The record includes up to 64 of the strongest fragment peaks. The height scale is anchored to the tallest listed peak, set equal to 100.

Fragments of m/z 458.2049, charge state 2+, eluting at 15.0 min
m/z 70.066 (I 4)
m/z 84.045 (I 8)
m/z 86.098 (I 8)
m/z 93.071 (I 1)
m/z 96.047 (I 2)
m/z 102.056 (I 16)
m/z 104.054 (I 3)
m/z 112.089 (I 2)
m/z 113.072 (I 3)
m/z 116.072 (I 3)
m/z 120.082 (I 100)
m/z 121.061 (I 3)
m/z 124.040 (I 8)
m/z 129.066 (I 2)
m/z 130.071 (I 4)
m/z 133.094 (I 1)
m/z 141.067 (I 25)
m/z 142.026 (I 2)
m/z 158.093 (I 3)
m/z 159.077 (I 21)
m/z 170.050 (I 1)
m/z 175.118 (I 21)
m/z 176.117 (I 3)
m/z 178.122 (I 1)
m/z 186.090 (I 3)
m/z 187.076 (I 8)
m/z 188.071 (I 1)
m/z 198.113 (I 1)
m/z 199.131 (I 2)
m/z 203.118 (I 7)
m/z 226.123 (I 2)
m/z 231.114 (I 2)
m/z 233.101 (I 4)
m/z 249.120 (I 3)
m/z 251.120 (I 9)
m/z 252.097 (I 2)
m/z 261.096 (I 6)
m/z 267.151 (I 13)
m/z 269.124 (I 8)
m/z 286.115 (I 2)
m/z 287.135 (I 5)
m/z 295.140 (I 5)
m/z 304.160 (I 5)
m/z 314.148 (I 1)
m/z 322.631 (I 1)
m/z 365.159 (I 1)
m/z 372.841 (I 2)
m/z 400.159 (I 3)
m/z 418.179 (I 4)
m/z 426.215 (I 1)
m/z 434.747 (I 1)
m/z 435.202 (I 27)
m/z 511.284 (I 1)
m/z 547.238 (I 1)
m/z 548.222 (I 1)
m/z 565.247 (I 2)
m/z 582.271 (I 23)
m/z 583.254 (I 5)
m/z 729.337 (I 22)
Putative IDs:
1) GEFFMER (confidence 99%)
Modified residues: none
Elemental formula: C41H58N10O12S
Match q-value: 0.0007
Protein: Succinate dehydrogenase [ubiquinone] flavoprotein subunit, mitochondrial (408734, A0A7M7M0E1)
Order not shown by the fragments: G1-E2
Peak assignments:
m/z 120.082: imm(F)
m/z 435.202: y3
m/z 582.271: y4
m/z 729.337: y5
m/z 159.077: a2
m/z 175.118: y1
m/z 102.056: imm(E)
m/z 267.151: internal FF-CO
m/z 84.045: imm(E-H2O)
m/z 287.135: y2-NH3
m/z 304.160: y2
m/z 295.140: internal FF
m/z 418.179: y3-NH3
m/z 104.054: imm(M)
m/z 158.093: y1-NH3
m/z 565.247: y4-NH3
m/z 112.089: imm(R-NH3)

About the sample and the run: Derived from Apis mellifera. Semen from mature males pooled, sperm pelleted by repeated centrifugation in Hayes solution; trypsin digestion; MudPIT: strong cation exchange then C18 reverse-phase HPLC on Agilent QTOF; 2D PAGE spots on C18 with Agilent ion trap. The sample: material: sperm; time: adult male, 2-3 weeks after emergence; method: MudPIT, strong cation exchange then C18, Agilent QTOF. The sample was digested using trypsin.